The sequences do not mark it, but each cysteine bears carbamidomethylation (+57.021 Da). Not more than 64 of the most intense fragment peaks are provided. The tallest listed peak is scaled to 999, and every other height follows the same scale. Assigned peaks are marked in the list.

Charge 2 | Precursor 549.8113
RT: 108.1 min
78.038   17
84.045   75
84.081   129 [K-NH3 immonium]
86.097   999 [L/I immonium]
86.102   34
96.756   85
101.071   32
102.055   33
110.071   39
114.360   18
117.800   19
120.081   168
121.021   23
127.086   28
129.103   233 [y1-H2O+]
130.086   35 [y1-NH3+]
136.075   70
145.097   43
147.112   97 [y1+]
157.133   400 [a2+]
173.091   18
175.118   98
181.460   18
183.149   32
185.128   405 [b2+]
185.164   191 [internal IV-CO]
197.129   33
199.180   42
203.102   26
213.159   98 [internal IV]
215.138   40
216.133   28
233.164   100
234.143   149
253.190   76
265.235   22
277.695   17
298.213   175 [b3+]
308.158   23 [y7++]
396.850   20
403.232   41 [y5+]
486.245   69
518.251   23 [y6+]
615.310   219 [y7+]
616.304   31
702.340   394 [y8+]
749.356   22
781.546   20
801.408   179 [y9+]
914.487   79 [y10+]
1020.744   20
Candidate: AIIVSPDAGGAK - 99%
Chemical formula: C48H83N13O16
Monoisotopic mass: 1097.6081 Da
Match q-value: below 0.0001
Protein match: Ribose-phosphate pyrophosphokinase 2 (TRIADDRAFT_25357, B3RXQ0)
Location: 167-178
Precursor neutral mass: 1097.608 Da
Order not shown by the fragments: A1-I2, A8-A11

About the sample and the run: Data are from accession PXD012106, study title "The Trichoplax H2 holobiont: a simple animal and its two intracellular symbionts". The sample derives from Trichoplax sp. H2. Experimental condition: material: whole animals. Proteins were cut into peptides with trypsin. The measurements used Q Exactive as the mass spectrometer and HCD for fragmentation.